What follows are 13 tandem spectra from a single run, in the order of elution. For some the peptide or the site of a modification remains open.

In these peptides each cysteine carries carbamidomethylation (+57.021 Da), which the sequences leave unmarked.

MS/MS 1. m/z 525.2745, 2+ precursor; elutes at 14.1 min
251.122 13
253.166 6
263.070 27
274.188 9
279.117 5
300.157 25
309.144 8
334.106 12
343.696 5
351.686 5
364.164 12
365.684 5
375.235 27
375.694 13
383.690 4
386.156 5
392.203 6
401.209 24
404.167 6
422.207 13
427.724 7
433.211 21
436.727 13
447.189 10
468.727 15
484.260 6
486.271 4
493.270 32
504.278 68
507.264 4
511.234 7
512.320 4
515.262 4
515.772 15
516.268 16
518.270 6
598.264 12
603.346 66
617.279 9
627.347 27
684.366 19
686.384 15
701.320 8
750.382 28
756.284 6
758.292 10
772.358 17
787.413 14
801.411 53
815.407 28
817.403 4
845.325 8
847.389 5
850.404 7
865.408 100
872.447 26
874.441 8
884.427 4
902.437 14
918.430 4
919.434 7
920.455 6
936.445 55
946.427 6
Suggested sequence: LRIEDGMSK with an M+1 precursor, probability 75%
Marked peaks:
b2-NH3 253.17
y4 422.21
b4 512.32
precursor-H2O++ 515.77
precursor-NH3++ 516.27
b5 627.35
b6 684.37
a7 787.41
b7 815.41
a8 874.44
b8-H2O 884.43
b8 902.44
y8-NH3 918.43
y8-NH3 isotope 919.43

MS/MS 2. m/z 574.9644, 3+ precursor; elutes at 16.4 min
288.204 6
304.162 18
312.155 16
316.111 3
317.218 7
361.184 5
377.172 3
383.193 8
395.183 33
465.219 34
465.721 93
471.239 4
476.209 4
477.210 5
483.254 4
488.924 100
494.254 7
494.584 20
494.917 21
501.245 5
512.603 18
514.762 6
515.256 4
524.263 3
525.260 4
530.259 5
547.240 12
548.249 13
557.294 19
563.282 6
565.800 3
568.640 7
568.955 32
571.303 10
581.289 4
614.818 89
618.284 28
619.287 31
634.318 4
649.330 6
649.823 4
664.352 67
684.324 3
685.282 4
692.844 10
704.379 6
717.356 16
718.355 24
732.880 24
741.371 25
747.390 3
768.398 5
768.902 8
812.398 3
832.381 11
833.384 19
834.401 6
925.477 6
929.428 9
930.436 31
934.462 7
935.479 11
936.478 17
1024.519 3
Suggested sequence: WAHVSISPASRPEER with an M+1 precursor, probability 99%
Modifications: none | Residues whose order the peaks leave open: P8-R11, P12-E13, E14-R15
Marked peaks:
y2 304.16
b3-H2O 377.17
b3 395.18
y8++ 471.24
y13+++ 488.92
b4 494.25
y14+++ 512.60
y9++ 514.76
y4 530.26
b5-H2O 563.28
precursor-NH3+++ 568.96
y10++ 571.30
b5 581.29
y11++ 614.82
y12++ 664.35
y13++ 732.88
y14++ 768.40
y14++ isotope 768.90

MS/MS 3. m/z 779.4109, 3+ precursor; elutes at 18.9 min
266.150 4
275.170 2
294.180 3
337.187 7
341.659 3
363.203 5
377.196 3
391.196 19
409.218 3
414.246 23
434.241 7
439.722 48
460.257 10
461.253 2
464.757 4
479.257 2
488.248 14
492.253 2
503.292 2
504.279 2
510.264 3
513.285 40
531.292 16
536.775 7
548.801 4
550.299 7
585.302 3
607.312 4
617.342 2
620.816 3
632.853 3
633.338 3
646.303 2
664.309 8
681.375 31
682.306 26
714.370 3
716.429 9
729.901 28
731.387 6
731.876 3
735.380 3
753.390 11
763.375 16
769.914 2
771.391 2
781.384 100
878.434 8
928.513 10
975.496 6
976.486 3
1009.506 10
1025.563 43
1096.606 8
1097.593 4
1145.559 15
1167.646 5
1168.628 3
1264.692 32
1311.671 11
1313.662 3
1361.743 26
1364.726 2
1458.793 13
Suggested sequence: HASLTGDVPPPPAAPPDVK[Methyl]AEQK, probability 65% / HASLTGDVPPPPAAPPDVKAE[Methyl]QK, probability 20%
The site of the modification is ambiguous.
Marked peaks (top candidate):
int. PPA 266.15
y2 275.17
int. VPP 294.18
int. PPAA 337.19
b7++ 341.66
int. PPPA 363.20
b8++ 391.20
b4 409.22
int. PPPAA 434.24
b9++ 439.72
int. PPPPA 460.26
y8++ 464.76
b10++ 488.25
b5-H2O 492.25
y9-H2O++ 504.28
b5 510.26
y9++ 513.29
int. PPPPAA 531.29
b11++ 536.78
y10++ 548.80
b12++ 585.30
b13++ 620.82
y12++ 632.85
b7-H2O 664.31
y13++ 681.38
y6 716.43
y14++ 729.90
b16++ 753.39
b8-H2O 763.38
y15-NH3++ 769.91
b8 781.38
b9 878.43
y8 928.51
b10 975.50
y9 1025.56
y10 1096.61
y11 1167.65
y12 1264.69
b14 1311.67
y13 1361.74
y14 1458.79

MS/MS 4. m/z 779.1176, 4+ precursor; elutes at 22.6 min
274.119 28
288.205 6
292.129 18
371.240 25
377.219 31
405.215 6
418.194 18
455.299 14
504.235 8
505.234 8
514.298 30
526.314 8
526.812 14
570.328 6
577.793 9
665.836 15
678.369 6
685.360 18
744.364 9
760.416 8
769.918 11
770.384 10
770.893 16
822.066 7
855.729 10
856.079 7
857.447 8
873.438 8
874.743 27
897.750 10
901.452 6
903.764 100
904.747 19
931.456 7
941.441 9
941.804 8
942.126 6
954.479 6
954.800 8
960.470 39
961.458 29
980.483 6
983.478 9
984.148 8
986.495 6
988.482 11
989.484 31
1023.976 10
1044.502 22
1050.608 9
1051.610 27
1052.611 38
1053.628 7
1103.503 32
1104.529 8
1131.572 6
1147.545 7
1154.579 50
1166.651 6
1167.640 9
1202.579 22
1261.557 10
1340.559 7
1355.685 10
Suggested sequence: FSGISGTSDSKWDNFDSKPGESRPIPGSSA, probability 90%
Modifications: none | Specificity: one end was not made by the enzyme | Residues whose order the peaks leave open: F1-S2, S8-K11, W12-D13, N14-D16, S17-K18, P19-I25, P26-A30
Marked peaks:
b3-H2O 274.12
b3 292.13
a4 377.22
b4 405.22
y5 418.19
y12++ 577.79
y14++ 685.36
y23+++ 822.07
y24+++ 855.73
y17++ 873.44
y25+++ 874.74
y26+++ 903.76
y27+++ 941.44
y28+++ 960.47
y10-NH3 983.48
y19++ 1023.98
y12 1154.58

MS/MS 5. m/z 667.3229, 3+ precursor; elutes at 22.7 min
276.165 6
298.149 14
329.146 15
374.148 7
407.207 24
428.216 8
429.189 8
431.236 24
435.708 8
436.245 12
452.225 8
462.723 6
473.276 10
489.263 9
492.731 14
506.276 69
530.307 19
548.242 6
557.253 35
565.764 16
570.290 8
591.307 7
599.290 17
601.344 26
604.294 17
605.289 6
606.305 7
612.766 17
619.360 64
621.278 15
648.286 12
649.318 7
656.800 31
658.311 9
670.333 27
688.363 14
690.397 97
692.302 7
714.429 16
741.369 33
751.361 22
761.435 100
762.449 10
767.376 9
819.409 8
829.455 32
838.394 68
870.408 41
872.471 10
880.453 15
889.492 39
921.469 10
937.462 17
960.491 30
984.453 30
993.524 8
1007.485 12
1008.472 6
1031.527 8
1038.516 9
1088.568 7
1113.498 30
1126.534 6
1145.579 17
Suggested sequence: VNDLQ[Deamidated]TTTSTVSFDQDVK with an M+1 precursor, probability 40% / VNDLQTTTSTVSFDQDVK with an M+2 precursor, probability 35% / VN[Deamidated]DLQTTTSTVSFDQDVK with an M+1 precursor, probability 15%
Either deamidation, or the instrument picked a heavier isotope.
Marked peaks (top candidate):
b3 329.15
y4 489.26
y5 604.29
y11-NH3++ 605.29
y6 751.36
y7 838.39
y8 937.46
y9 1038.52

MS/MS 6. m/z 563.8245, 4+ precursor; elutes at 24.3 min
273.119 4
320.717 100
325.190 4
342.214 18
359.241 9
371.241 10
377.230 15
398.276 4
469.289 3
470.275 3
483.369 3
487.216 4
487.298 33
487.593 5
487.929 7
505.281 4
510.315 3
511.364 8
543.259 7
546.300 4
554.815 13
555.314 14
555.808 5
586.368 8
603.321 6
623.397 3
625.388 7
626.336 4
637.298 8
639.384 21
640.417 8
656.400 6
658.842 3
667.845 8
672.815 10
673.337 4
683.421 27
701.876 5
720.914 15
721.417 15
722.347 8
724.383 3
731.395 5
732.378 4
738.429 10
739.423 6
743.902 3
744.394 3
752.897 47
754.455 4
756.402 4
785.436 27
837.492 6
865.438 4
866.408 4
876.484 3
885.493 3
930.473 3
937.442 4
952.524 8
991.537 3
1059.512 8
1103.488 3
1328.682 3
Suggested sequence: KLGVIPETRPSVYEPVQIAR, probability 90%
Modifications: none | Residues whose order the peaks leave open: K1-V4, P6-V12, I18-R20
Marked peaks:
int. PVQ 325.19
y6++ 342.21
y3 359.24
b4 398.28
y4-H2O 469.29
y4-NH3 470.28
a5 483.37
y4 487.30
b5 511.36
y5 586.37
b12++ 639.38
y6 683.42
b13++ 720.91
b13++ isotope 721.42
b14++ 785.44

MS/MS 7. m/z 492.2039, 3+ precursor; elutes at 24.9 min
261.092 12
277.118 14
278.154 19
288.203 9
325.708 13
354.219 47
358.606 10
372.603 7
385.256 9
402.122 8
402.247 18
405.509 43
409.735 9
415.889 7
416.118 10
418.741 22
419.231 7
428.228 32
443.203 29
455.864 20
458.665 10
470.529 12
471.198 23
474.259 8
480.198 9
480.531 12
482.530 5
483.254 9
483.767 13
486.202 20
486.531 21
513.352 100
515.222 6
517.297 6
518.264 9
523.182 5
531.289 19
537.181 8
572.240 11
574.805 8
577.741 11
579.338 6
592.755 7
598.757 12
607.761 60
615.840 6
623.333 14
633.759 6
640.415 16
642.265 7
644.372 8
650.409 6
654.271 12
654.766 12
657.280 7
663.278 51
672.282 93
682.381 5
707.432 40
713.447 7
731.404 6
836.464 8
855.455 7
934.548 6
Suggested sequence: MEANMESLENLR + a calcium ion in place of two protons (+37.947 Da) (site open), probability 90%
Marked peaks:
b2 261.09
y2 288.20
y3 402.25
y10+++ 405.51
precursor-H2O+++ 486.20
precursor-NH3+++ 486.53
y8++ 515.22
y4 531.29
y9++ 572.24
y10-H2O++ 598.76
y10++ 607.76
y5 644.37
y11-H2O++ 663.28
y11++ 672.28
y6 731.40

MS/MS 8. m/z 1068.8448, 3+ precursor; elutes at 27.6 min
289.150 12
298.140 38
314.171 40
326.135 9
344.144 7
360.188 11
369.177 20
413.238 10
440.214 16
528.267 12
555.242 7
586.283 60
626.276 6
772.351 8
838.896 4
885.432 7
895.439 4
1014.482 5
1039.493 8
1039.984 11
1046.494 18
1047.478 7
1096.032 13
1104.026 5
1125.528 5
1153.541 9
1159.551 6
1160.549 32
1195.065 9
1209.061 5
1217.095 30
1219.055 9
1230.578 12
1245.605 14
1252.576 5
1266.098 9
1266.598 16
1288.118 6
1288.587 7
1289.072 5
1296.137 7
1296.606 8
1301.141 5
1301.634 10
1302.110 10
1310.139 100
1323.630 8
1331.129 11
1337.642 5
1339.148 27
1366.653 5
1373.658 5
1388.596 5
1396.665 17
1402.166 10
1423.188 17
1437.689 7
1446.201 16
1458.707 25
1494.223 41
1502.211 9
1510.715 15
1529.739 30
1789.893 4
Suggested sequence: AIEVDPTEAEAHRDAALCQLELGEPEAAAQ, probability 99%
Modifications: only the fixed ones | Specificity: one end was not made by the enzyme | Residues whose order the peaks leave open: A1-I2, P6-A11, H12-A16, C18-Q19, P25-E26
Marked peaks:
y3 289.15
int. PEA 298.14
b3 314.17
int. EVD-H2O 326.14
int. EVD 344.14
y4 360.19
int. PEAA 369.18
b4 413.24
int. PEAAA 440.21
b5 528.27
y6 586.28
y8 772.35
b16++ 838.90
y9 885.43
b17++ 895.44
y10 1014.48
b19++ 1039.49
y19++ 1039.98
b20++ 1096.03
b21++ 1160.55
b22++ 1217.10
b23++ 1245.61
b24-H2O++ 1301.14
b24-NH3++ 1301.63
b24++ 1310.14
y25++ 1339.15
y26++ 1396.67
b26++ 1423.19
y27-NH3++ 1437.69
y27++ 1446.20
b27++ 1458.71
b28++ 1494.22
y28-NH3++ 1502.21
y28++ 1510.72
b29++ 1529.74
b17 1789.89

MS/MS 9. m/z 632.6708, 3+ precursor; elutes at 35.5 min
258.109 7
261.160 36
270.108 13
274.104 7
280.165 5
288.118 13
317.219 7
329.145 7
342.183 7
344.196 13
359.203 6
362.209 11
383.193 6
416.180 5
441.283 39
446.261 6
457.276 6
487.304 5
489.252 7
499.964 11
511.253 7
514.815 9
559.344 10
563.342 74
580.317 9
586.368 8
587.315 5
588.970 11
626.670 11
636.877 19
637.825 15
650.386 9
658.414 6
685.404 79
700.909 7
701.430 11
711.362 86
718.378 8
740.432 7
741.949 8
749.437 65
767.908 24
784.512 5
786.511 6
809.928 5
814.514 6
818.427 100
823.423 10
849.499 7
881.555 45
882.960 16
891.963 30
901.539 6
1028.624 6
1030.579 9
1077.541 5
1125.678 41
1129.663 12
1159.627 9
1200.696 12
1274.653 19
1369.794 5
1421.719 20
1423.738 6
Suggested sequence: IFTIFDEEDKVLEAVK, probability 99%
Modifications: none | Specificity: one end was not made by the enzyme | Residues whose order the peaks leave open: A14-K16
Marked peaks:
b2 261.16
y3 317.22
b3-H2O 344.20
b3 362.21
y4 446.26
b4-H2O 457.28
y5 559.34
y10++ 580.32
precursor-H2O+++ 626.67
y11++ 637.83
y6 658.41
y12++ 711.36
y13++ 767.91
y7 786.51
y14++ 818.43
y15-H2O++ 882.96
y15++ 891.96
y8 901.54
y9 1030.58
y10 1159.63
y11 1274.65
y12 1421.72

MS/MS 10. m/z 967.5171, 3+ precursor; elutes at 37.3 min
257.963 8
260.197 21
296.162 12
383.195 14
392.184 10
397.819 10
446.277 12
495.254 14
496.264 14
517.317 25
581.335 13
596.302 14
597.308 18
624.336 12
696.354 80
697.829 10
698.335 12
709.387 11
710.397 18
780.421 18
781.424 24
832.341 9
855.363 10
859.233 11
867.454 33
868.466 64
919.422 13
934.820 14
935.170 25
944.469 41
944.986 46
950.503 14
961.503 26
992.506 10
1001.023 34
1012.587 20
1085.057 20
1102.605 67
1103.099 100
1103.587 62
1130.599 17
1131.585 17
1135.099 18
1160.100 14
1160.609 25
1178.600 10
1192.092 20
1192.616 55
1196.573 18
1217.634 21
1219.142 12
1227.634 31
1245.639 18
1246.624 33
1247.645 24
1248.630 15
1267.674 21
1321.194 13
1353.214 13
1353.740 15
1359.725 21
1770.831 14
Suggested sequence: PPTATIDPAGAVRPGEELDLPAVDAWLK with an M+1 precursor, probability 90%
Modifications: none | Residues whose order the peaks leave open: A4-I6, P8-A11, V12-R13, P14-D19, P21-A22, V23-D24, L27-K28
Marked peaks:
y2 260.20
b3 296.16
int. PAVD 383.20
y3 446.28
y4 517.32
b6 581.34
b13++ 624.34
b7 696.35
b19++ 944.47
precursor-NH3+++ 961.50
b11 992.51
b20++ 1001.02
y9 1012.59
b22++ 1085.06
y21++ 1102.61
y21++ isotope 1103.10
y22++ 1160.10
y22++ isotope 1160.61
b24++ 1192.09
b25++ 1227.63
y26++ 1353.21

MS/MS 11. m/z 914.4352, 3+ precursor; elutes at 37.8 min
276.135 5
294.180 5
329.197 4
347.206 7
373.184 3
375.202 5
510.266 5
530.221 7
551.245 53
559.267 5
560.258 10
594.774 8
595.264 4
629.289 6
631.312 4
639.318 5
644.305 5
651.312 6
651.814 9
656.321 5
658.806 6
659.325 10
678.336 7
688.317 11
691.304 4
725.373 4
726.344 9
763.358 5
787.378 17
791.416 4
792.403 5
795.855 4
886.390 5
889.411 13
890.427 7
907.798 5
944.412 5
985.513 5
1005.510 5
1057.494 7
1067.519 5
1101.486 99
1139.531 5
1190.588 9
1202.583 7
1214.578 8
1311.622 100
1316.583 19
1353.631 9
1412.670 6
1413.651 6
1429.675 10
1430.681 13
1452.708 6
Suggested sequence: GAPFWEVSDVNNLPIPDYSEYATR with an M+1 precursor, probability 99%
Modifications: none | Residues whose order the peaks leave open: G1-F4, S8-N12, P16-D17, A22-R24
Marked peaks:
y3-H2O 329.20
y3 347.21
b4 373.18
y4 510.27
y9++ 551.25
b5 559.27
y5 639.32
y11++ 656.32
b6 688.32
y6 726.34
b7 787.38
y7 889.41
y9 1101.49
y10 1214.58
y11 1311.62
b12 1316.58
b13-NH3 1412.67
b13 1429.68
b13 isotope 1430.68

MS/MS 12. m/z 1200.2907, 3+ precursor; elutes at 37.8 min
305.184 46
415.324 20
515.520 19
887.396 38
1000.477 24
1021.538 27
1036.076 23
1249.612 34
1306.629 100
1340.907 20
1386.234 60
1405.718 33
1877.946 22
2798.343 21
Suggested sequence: AEMAQDVAALQAAGVTPGLSVVLVGNNPASQAYVASK with an M+1 precursor, probability 60%
Marked peaks:
y3 305.18
b9 887.40
b10 1000.48
y10 1021.54
y21++ 1036.08
y12 1249.61
y13 1306.63
y14 1405.72

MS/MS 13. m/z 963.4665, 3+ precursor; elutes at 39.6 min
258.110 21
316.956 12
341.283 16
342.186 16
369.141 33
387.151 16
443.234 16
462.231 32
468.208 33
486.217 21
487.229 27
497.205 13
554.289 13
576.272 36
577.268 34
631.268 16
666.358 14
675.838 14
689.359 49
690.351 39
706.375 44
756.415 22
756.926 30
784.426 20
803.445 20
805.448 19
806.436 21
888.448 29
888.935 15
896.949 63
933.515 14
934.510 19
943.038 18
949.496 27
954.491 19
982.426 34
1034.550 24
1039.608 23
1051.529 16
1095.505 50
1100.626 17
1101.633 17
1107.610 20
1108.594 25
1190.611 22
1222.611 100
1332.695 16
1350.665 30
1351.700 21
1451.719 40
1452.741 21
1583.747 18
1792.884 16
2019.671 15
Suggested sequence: EQEVYFGEIPLMTQN[Deamidated]GTFIINGTER with an M+1 precursor, probability 90%
Modifications: deamidation on N15 | Residues whose order the peaks leave open: E1-Q2, Y5-E8, P10-M12, G16-T17, F18-I19, G22-R25
Marked peaks:
b2 258.11
int. PLM 342.19
b3-H2O 369.14
b3 387.15
int. PLMT 443.23
y4 462.23
b4-H2O 468.21
b4 486.22
int. YFGE 497.21
y10++ 554.29
y5 576.27
b5-H2O 631.27
y12++ 675.84
y6 689.36
y7-H2O 784.43
y16-NH3++ 888.45
y16++ 896.95
y8 949.50
b8 982.43
b9 1095.51
y11 1222.61
y12 1350.67
y13 1451.72
y16 1792.88

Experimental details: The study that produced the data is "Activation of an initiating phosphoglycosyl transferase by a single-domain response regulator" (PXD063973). The origin of the sample is Myxococcus xanthus DK 1622. Experimental condition: strain: DK1622 background; material: cells. Cleaved with trypsin. Data were collected with HCD fragmentation on Orbitrap Exploris 480.